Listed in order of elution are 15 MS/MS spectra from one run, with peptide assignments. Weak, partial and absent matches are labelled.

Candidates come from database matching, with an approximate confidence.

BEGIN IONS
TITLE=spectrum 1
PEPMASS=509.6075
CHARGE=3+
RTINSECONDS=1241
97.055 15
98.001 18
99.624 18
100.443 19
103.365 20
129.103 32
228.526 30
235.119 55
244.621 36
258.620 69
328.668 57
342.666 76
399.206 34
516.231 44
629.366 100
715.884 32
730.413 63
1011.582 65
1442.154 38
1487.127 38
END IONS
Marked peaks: 629.366 y5, 730.413 y6 +T, 1011.582 y9 +PAL, 235.119 b2 +PH, 516.231 b4 +SH(cam), 258.620 b4 2+, 342.666 b6 2+ +PA, 399.206 b7 2+ +L, 129.103 y1-H2O
Peptide: PHSH(cam)PALTPEQKK [35%]

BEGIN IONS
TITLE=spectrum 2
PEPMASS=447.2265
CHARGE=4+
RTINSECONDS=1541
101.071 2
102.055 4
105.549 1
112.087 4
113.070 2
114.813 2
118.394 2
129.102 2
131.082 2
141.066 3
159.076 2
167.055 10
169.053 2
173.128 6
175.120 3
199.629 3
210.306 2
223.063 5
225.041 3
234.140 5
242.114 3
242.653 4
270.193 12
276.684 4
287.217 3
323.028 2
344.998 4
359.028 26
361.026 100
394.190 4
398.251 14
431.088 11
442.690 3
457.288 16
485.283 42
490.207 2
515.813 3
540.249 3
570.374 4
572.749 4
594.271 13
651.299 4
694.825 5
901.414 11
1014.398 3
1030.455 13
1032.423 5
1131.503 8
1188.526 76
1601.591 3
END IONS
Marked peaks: 175.120 y1 +R, 394.190 y6 2+, 901.414 y7 +N, 1030.455 y8 +E, 1131.503 y9 +T, 1188.526 y10 +G, 694.825 y12 2+ +SI, 270.193 b2 +RL, 398.251 b3 +Q, 199.629 b3 2+, 485.283 b4 +S, 540.249 y4-NH3, 234.140 b4-H2O 2+, 457.288 a4, 131.082 int GT-CO, 141.066 int GT-H2O, 159.076 int GT, 101.071 immonium Q, 102.055 immonium E, 112.087 immonium R-NH3
Peptide: RLQSIGTENTEEN(-nh3)RR [70%]

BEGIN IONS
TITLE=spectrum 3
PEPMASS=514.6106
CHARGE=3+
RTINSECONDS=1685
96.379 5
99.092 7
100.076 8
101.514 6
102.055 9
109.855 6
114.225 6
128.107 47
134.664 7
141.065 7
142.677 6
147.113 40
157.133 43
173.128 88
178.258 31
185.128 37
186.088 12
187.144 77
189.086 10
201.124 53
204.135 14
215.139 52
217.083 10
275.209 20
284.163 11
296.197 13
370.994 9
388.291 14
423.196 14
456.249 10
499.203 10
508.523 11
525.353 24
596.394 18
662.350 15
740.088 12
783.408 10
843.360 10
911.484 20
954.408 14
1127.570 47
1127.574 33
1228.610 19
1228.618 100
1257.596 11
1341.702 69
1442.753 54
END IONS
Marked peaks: 147.113 y1 +K, 275.209 y2 +K, 388.291 y3 +L, 525.353 y4 +H, 596.394 y5 +A, 911.484 y7 +EE(cam), 456.249 y7 2+, 1127.570 y9 +SE, 1228.618 y10 +T, 1341.702 y11 +L, 1442.753 y12 +T, 201.124 b2 +VT, 662.350 y11-H2O 2+, 296.197 b3-H2O, 173.128 a2, 187.144 int TL-CO, 189.086 int TS, 215.139 int TL, 217.083 int SE, 102.055 immonium E
Peptide: VTLTSEEE(cam)AHLKK [35%]; or VTLTSEE(cam)EAHLKK [35%]
The fragments leave the site open.

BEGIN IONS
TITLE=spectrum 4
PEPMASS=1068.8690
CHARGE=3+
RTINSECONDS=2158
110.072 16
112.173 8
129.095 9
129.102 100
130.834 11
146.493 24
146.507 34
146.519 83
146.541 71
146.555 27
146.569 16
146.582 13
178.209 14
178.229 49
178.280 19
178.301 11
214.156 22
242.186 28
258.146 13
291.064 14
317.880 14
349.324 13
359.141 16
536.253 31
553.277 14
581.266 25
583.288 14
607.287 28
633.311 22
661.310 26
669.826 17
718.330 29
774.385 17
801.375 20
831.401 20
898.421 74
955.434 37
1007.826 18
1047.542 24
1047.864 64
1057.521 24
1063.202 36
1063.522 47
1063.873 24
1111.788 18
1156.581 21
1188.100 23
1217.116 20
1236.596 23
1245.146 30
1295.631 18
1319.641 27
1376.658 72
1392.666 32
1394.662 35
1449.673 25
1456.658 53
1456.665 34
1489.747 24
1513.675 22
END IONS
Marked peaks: 536.253 y4, 607.287 y5 +A, 801.375 y7 +GH, 898.421 y8 +P, 1456.665 y13, 581.266 b5, 718.330 b6 +H, 831.401 b7 +I, 1236.596 b10 +YLE, 1394.662 b12 +GT, 129.102 y1-H2O, 258.146 y2-NH3, 1392.666 y13-CH4SO, 1376.658 b12-H2O, 1489.747 b13-H2O, 553.277 a5, 1047.542 precursor-CH4SO 3+, 1063.202 precursor-NH3 3+, 359.141 int PNM(ox), 110.072 immonium H
Peptide: ALSDH(cam)HIYLEGTLLKPNM(ox)VTPGHAC(cam)TQK [20%]; or (cam)-ALSDHHIYLEGTLLKPNM(ox)VTPGHAC(cam)TQK [10%]; or ALSD(cam)HHIYLEGTLLKPNM(ox)VTPGHAC(cam)TQK [5%]
The fragments leave the site open.

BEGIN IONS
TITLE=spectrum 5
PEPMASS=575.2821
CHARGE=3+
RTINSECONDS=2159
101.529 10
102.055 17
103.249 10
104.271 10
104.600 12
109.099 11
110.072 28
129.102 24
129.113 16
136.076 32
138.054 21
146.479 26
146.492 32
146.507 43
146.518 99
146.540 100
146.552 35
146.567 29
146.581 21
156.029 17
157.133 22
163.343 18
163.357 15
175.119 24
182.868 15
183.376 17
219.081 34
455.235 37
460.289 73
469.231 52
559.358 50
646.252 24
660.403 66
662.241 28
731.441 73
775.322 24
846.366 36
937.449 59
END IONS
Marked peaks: 175.119 y1 +R, 460.289 y4 +TAL, 559.358 y5 +V, 660.403 y6 +T, 731.441 y7 +A, 662.241 b5, 775.322 b6 +I, 846.366 b7 +A, 102.055 immonium E, 110.072 immonium H, 129.113 immonium R, 136.076 immonium Y
Peptide: YSH(ox)EEIAM(ox)ATVTALR [70%]

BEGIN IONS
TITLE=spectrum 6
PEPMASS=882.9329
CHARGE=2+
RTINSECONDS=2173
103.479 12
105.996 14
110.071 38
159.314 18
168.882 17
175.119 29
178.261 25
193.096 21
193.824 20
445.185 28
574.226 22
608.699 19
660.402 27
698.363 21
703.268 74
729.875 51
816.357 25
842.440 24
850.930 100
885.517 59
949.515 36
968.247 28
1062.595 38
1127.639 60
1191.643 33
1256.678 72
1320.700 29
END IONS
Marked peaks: 175.119 y1 +R, 660.402 y6, 949.515 y9 +AM(ox)A, 1062.595 y10 +I, 1191.643 y11 +E, 1320.700 y12 +E, 445.185 b3 +YSH(cam), 574.226 b4 +E, 703.268 b5 +E, 816.357 b6 +I, 885.517 y9-CH4SO, 1127.639 y11-CH4SO, 1256.678 y12-CH4SO, 850.930 precursor-CH4SO 2+, 110.071 immonium H
Peptide: YSH(cam)EEIAM(ox)ATVTALR [20%]; or (cam)-YSHEEIAM(ox)ATVTALR [15%]
The fragments leave the site open.

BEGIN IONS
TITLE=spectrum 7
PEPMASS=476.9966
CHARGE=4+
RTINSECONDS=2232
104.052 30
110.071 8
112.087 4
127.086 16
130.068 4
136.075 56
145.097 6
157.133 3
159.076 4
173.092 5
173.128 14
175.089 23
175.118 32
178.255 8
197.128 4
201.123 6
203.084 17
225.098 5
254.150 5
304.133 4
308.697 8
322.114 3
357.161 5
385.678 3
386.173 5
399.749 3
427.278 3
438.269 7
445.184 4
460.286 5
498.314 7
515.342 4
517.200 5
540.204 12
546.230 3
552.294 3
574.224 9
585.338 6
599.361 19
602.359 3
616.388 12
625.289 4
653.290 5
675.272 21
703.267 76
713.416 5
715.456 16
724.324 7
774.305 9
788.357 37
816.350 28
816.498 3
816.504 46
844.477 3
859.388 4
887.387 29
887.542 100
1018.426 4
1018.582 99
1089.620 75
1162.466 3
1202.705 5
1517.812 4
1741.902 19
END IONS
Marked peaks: 175.118 y1 +R, 515.342 y4 +ALR, 616.388 y5 +T, 308.697 y5 2+, 715.456 y6 +V, 816.504 y7 +T, 887.542 y8 +A, 1018.582 y9 +M, 1089.620 y10 +A, 1202.705 y11 +I, 445.184 b3 +(cam)-YSH, 574.224 b4 +E, 703.267 b5 +E, 816.350 b6 +I, 887.387 b7 +A, 1018.426 b8 +M, 427.278 y3-NH3, 498.314 y4-NH3, 599.361 y5-NH3, 399.749 y7-H2O 2+, 546.230 a4, 675.272 a5, 788.357 a6, 859.388 a7, 145.097 int AT-CO, 173.092 int AT, 173.128 int TV-CO, 175.089 int AM-CO, 201.123 int TV, 203.084 int AM, 225.098 int SH, 304.133 int MAT, 104.052 immonium M, 110.071 immonium H, 112.087 immonium R-NH3, 136.075 immonium Y
Peptide: (cam)-YSHEEIAMATVTALRR [60%]; or YSH(cam)EEIAMATVTALRR [10%]
The fragments leave the site open.

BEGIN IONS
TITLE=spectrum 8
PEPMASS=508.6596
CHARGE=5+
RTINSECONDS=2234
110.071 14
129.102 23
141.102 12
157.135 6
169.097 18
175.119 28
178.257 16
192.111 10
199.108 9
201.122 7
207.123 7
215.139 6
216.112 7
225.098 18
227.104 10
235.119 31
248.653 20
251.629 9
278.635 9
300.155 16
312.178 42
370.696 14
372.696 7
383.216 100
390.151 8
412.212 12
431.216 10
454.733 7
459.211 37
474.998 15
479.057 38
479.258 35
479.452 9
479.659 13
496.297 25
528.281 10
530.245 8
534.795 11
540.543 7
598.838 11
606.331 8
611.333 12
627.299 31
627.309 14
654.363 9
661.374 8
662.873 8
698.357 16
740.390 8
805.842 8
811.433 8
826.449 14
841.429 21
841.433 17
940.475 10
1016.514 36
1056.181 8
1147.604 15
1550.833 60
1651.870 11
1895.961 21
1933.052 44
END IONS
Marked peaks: 175.119 y1 +R, 312.178 y2 +H, 383.216 y3 +A, 192.111 y3 2+, 496.297 y4 +I, 248.653 y4 2+, 611.333 y5 +D, 698.357 y6 +S, 811.433 y7 +L, 940.475 y8 +E, 534.795 y9 2+ +K, 598.838 y10 2+ +K, 662.873 y11 2+ +Q, 1550.833 y13 +PE, 1651.870 y14 +T, 826.449 y14 2+, 1933.052 y17 +PAL, 1147.604 y20 2+ +HSH, 479.057 y21 5+ +P, 654.363 y11-NH3 2+, 141.102 int PA-CO, 169.097 int PA, 199.108 int TP, 201.122 int LS, 207.123 int PH-CO, 215.139 int LT, 225.098 int HS, 227.104 int PE, 235.119 int PH, 300.155 int DIA, 459.211 int PHSH, 627.299 int PHSHPA, 740.390 int PEQKKE, 110.071 immonium H, 479.258 y21 5+ 13C
Peptide: M(ox)PHSHPALTPEQKKELSDIAHR with an M+1 precursor [70%]; or MP(ox)HSHPALTPEQKKELSDIAHR with an M+1 precursor [10%]
The fragments leave the site open.

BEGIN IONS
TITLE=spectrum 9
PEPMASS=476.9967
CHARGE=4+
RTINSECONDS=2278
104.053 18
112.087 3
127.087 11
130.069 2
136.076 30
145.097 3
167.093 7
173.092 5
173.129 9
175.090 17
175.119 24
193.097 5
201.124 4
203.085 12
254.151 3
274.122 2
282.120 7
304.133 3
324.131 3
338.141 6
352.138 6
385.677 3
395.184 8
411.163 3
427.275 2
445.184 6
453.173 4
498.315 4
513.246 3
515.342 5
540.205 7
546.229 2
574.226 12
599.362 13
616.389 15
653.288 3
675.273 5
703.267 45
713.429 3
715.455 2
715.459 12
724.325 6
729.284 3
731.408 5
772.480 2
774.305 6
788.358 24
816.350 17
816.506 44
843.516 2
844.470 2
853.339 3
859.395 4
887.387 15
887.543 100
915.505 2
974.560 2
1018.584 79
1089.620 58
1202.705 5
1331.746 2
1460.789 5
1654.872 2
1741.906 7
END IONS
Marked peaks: 175.119 y1 +R, 515.342 y4 +ALR, 616.389 y5 +T, 715.459 y6 +V, 816.506 y7 +T, 887.543 y8 +A, 1018.584 y9 +M, 1089.620 y10 +A, 1202.705 y11 +I, 1331.746 y12 +E, 1460.789 y13 +E, 445.184 b3 +(cam)-YSH, 574.226 b4 +E, 703.267 b5 +E, 352.138 b5 2+, 816.350 b6 +I, 887.387 b7 +A, 427.275 y3-NH3, 498.315 y4-NH3, 599.362 y5-NH3, 193.097 a1, 546.229 a4, 675.273 a5, 788.358 a6, 859.395 a7, 145.097 int AT-CO, 173.092 int AT, 173.129 int TV-CO, 175.090 int AM-CO, 201.124 int TV, 203.085 int AM, 274.122 int AMA, 304.133 int MAT, 104.053 immonium M, 112.087 immonium R-NH3, 136.076 immonium Y
Peptide: (cam)-YSHEEIAMATVTALRR [70%]; or YSH(cam)EEIAMATVTALRR [20%]
The fragments leave the site open.

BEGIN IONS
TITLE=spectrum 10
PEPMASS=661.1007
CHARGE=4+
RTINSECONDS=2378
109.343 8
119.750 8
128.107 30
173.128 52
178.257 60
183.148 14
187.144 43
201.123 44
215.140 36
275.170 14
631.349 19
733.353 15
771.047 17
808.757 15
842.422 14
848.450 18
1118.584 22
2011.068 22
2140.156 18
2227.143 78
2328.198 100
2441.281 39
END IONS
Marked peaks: none
Peptide: no peptide assigned

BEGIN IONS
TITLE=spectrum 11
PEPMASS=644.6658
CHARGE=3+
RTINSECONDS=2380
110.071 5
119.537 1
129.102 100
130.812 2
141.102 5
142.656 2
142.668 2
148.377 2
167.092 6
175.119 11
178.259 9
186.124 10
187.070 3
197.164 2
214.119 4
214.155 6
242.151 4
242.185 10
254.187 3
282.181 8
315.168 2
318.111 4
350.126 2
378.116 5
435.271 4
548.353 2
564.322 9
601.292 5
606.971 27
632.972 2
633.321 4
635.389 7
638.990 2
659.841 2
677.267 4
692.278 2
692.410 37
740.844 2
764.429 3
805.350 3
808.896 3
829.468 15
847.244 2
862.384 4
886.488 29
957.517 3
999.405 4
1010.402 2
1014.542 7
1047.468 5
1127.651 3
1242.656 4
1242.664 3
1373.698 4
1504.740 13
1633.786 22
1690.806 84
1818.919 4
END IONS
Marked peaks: 175.119 y1 +R, 435.271 y3 +FL, 548.353 y4 +L, 635.389 y5 +S, 692.410 y6 +G, 886.488 y7 +H(cam), 1014.542 y8 +Q, 564.322 y9 2+ +L, 1242.656 y10 +D, 1373.698 y11 +M, 1504.740 y12 +M, 1633.786 y13 +E, 1690.806 y14 +G, 1818.919 y15 +K, 606.971 y15 3+, 242.185 b2 +LK, 805.350 b7, 282.181 b3-NH3, 141.102 b3-H2O 2+, 740.844 b13-NH3 2+, 638.990 precursor-NH3 3+, 186.124 int KG, 187.070 int GE, 214.155 int LQ-CO, 242.151 int LQ, 315.168 int KGE, 318.111 int GEM, 378.116 int MMD, 110.071 immonium H
Peptide: LKGEMMDLQH(cam)GSLFLR [70%]

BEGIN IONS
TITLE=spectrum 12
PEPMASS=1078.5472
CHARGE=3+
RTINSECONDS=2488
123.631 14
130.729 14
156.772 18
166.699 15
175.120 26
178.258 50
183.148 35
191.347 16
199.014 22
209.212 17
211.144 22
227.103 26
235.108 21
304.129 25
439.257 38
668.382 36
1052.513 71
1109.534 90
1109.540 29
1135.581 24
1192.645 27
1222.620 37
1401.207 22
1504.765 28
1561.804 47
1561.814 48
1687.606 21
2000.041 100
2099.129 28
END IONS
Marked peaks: 175.120 y1 +R, 668.382 y5, 1109.534 y9, 1222.620 y10 +L, 1561.804 y13 +PEI, 2000.041 y17, 2099.129 y18 +V, 235.108 b2 +YA, 304.129 b3-H2O, 183.148 int PI-CO, 211.144 int PI, 227.103 int EP, 439.257 int PIVE
Peptide: YASIC(cam)QQNGIVPIVEPEILPD(cam)GDHDLKR [15%]; or YASIC(cam)QQNGIVPIVEPEILPDGD(cam)HDLKR [15%]
The fragments leave the site open.

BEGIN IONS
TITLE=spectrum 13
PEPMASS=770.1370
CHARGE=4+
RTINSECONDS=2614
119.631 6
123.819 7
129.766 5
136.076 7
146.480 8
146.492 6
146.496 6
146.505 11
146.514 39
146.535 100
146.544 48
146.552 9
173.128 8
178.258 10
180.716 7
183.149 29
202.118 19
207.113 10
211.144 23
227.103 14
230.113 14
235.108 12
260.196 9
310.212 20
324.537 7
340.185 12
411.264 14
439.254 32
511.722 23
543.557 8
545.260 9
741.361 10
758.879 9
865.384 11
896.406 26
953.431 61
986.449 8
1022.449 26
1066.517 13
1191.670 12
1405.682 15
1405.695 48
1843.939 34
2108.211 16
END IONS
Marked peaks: 260.196 y2 +LK, 953.431 y8, 1066.517 y9 +L, 1405.695 y12 +PEI, 1843.939 y16, 235.108 b2 +YA, 207.113 a2, 310.212 int IVP, 340.185 int PEI, 439.254 int PIVE, 136.076 immonium Y
Peptide: YASIC(cam)QQNGIVPIVEPEILPDGDH(cam)DLK [25%]; or YASIC(cam)QQNGIVPIVEPEILPDGD(cam)HDLK [5%]; or YASIC(cam)QQNGIVPIVEPEILPDGDHD(cam)LK [5%]
The fragments leave the site open.

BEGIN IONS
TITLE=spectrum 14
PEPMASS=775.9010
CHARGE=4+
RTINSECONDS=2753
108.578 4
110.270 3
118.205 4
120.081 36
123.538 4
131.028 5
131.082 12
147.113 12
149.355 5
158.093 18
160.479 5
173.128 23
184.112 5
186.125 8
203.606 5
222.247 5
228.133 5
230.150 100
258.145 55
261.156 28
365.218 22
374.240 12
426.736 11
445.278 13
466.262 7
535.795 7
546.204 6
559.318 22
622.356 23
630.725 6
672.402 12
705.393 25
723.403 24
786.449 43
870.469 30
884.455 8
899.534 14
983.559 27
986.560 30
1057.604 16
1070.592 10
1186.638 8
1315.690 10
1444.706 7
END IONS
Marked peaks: 147.113 y1 +K, 261.156 y2 +N, 131.082 y2 2+, 374.240 y3 +I, 445.278 y4 +A, 559.318 y5 +N, 672.402 y6 +L, 786.449 y7 +N, 899.534 y8 +I, 986.560 y9 +S, 1057.604 y10 +A, 1186.638 y11 +E, 1315.690 y12 +E, 1444.706 y13 +E, 258.145 b2 +(cam)-TV, 622.356 b6, 723.403 b7 +T, 705.393 b7-H2O, 230.150 a2, 228.133 int IN, 365.218 int VPPA, 120.081 immonium F
Peptide: (cam)-TVPPAVTGVTFLSGGQSEEEASINLNAINK [55%]; or TVPPAVTGVTFLSGGQSE(cam)EEASINLNAINK [10%]
The fragments leave the site open.

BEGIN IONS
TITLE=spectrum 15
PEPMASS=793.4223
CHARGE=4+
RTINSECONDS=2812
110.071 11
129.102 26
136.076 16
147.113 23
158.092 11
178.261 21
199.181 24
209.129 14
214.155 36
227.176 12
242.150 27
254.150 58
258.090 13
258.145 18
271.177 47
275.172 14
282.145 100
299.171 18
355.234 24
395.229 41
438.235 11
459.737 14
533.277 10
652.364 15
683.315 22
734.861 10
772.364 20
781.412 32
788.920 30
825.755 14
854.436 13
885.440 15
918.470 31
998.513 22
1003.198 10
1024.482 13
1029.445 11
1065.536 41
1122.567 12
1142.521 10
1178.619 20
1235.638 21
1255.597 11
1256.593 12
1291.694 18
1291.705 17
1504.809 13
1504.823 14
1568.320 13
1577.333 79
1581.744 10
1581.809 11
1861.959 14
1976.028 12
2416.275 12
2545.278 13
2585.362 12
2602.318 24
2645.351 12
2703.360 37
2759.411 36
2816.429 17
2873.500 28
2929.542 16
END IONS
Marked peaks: 147.113 y1 +K, 275.172 y2 +Q, 438.235 y3 +Y, 652.364 y5 +TL, 781.412 y6 +E, 918.470 y7 +H, 459.737 y7 2+, 1065.536 y8 +F, 533.277 y8 2+, 1178.619 y9 +L, 1291.705 y10 +I, 1504.809 y13 +GGV, 2545.278 y22, 2759.411 y24 +LT, 299.171 b2 +(cam)-QL, 129.102 y1-H2O, 258.145 y2-NH3, 282.145 b2-NH3, 395.229 b3-NH3, 1861.959 b17-H2O, 1976.028 b18-NH3, 2602.318 b23-H2O, 158.092 a1, 271.177 a2, 788.920 precursor-H2O 4+, 199.181 int LL-CO, 227.176 int LL, 258.090 int PC(cam), 110.071 immonium H, 136.076 immonium Y
Peptide: (cam)-QLLLTADDRVNPC(cam)IGGVILFHETLYQK [30%]; or QLLLTADD(cam)RVNPC(cam)IGGVILFHETLYQK [20%]; or QLLLTAD(cam)DRVNPC(cam)IGGVILFHETLYQK [15%]
The fragments leave the site open.

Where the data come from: Sample conditions: material: aldolase protein. The peptides result from digestion with trypsin. Fragmentation used: HCD.